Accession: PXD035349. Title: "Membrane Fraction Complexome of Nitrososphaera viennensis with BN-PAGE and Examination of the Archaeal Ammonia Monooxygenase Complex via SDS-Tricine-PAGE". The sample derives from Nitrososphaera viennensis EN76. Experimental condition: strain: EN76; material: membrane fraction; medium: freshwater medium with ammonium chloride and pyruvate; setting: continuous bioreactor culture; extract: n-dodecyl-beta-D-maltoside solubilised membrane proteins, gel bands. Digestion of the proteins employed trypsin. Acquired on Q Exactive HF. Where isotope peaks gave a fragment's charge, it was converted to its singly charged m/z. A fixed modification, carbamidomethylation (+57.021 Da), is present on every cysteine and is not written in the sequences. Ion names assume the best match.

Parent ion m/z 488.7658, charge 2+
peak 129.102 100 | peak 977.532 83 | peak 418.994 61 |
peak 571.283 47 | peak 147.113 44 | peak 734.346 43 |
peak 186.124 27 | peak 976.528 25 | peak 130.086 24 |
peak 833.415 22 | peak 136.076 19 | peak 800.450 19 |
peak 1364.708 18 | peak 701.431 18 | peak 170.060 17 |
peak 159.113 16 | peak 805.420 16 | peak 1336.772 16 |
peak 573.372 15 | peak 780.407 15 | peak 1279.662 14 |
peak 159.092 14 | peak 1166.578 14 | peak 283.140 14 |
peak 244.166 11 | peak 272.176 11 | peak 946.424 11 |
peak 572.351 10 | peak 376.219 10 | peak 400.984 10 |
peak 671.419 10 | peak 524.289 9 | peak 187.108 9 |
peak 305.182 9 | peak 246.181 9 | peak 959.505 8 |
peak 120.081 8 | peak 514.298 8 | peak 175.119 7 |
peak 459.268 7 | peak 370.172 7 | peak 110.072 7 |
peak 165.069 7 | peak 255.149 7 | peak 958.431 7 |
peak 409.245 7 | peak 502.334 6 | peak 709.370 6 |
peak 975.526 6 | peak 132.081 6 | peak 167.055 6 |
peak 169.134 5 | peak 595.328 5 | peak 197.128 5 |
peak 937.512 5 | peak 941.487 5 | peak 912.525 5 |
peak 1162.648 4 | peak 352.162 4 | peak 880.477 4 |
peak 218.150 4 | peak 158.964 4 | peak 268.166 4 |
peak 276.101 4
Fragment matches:
y_1 +R: 175.119
y_4 +TIL: 502.334
y_5 +A: 573.372
y_6 +Q: 701.431
b_2 +M[+15.9949]Q: 276.101
parent: 976.528
Candidates, best first:
1. M[+15.9949]QQATILR (prob. 90%)
Formula: C40H73N13O13S; Theoretical neutral mass: 975.5172 Da; Intensity explained: 8%; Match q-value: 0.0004; Protein: Putative glycosyl transferase (NVIE_004350, A0A060HH04); Location: 1-8